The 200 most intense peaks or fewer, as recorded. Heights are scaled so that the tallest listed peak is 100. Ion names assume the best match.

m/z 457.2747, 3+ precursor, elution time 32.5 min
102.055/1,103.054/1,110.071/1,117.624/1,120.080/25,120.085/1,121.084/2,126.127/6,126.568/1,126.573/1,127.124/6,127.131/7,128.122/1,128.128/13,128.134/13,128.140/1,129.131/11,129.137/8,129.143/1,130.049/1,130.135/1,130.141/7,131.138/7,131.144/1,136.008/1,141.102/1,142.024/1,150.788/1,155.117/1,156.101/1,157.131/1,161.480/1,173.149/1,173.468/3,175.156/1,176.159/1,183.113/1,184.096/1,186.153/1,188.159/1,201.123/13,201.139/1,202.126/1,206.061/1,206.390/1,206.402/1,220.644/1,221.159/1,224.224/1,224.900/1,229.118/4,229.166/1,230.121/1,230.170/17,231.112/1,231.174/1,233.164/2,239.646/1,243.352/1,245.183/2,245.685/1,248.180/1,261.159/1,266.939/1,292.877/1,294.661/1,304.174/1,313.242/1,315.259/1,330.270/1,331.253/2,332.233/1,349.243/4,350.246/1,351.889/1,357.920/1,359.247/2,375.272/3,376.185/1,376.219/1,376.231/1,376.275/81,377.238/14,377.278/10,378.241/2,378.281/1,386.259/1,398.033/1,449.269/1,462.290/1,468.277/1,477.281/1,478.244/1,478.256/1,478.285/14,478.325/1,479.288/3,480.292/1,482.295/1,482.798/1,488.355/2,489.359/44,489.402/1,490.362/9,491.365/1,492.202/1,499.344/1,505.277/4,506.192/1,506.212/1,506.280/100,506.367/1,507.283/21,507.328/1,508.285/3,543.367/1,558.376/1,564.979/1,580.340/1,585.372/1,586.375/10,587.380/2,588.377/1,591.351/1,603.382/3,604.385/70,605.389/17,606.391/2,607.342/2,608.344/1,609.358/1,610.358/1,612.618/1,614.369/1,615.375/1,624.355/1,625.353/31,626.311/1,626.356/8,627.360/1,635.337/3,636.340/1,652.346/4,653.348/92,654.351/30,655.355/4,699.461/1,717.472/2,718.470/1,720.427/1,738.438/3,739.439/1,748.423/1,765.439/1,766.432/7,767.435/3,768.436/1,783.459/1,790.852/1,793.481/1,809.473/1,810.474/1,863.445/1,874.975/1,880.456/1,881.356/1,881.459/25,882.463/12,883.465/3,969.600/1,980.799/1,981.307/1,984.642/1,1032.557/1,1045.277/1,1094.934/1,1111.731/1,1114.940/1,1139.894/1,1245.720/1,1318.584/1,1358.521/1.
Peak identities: 506.28 b2, 653.35 b3, 376.28 y1, 604.39 y3, 489.36 y2, 625.35 a3, 654.35 b3 isotope, 120.08 immonium F, 881.46 b5, 507.28 b2 isotope, 605.39 y3 isotope, 230.17 intact tag, 478.29 a2, 377.24 b1, 201.12 internal ID-CO, 128.13 reporter, 128.13 reporter, 882.46 b5 isotope, 129.13 reporter, 586.38 y3-H2O, 377.28 y1 isotope, 490.36 y2 isotope, 129.14 reporter, 626.36 a3 isotope, 131.14 reporter, 766.43 b4, 127.13 reporter, 130.14 reporter, 126.13 reporter, 127.12 reporter, 655.36 b3 2nd isotope, 349.24 a1, 229.12 internal ID, 479.29 a2 isotope, 767.44 b4 isotope, 508.29 b2 2nd isotope, 738.44 a4, 883.47 b5 2nd isotope, 635.34 b3-H2O, 587.38 y3-H2O isotope, 717.47 y4, 245.18 y2^2+, 233.16 internal FI-CO, 606.39 y3 2nd isotope, 378.24 b1 isotope, 121.08 immonium F isotope, 359.25 y1-NH3, 627.36 a3 2nd isotope, 202.13 internal ID-CO isotope, 699.46 y4-H2O, 739.44 a4 isotope, 378.28 y1 2nd isotope, 491.37 y2 2nd isotope, 130.14 reporter, 231.17 intact tag isotope, 718.47 y4 isotope, 376.19 internal FID, 102.06 immonium E, 350.25 a1 isotope, 636.34 b3-H2O isotope, 480.29 a2 2nd isotope, 768.44 b4 2nd isotope, 131.14 reporter, 230.12 internal ID isotope, 261.16 internal FI, 128.14 reporter, 863.45 b5-H2O, 245.69 y2^2+ isotope, 748.42 b4-H2O, 128.12 reporter, 129.14 reporter
Best hit: (tmt)-FEFIDLK(tmt)
P(correct): 0.99
Modified residues: a TMT 6/10/11-plex tag on the N-terminus and a TMT 6/10/11-plex tag on K7
Chemical formula: C61[13C]8H106N10[15N]2O16
Calculated monoisotopic mass: 1368.8059 Da
Error: -2.6 ppm
Intensity explained: 92%
Bonds covered: 6 of 6
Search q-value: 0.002
Taxon: Chaetomium thermophilum
Residues whose order the peaks leave open: none

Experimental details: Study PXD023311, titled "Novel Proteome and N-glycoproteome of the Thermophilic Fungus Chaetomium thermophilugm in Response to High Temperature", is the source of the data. Organism: Thermochaetoides thermophila. Sample conditions: strain: CGMCC 3.17990; material: mycelium; medium: CCM medium; time: 3 days growth; temperature: 30, 50 and 55 °C mixed in one TMT set; fraction: 8. Proteolysis: trypsin. Run on Q Exactive Plus, fragmented with HCD.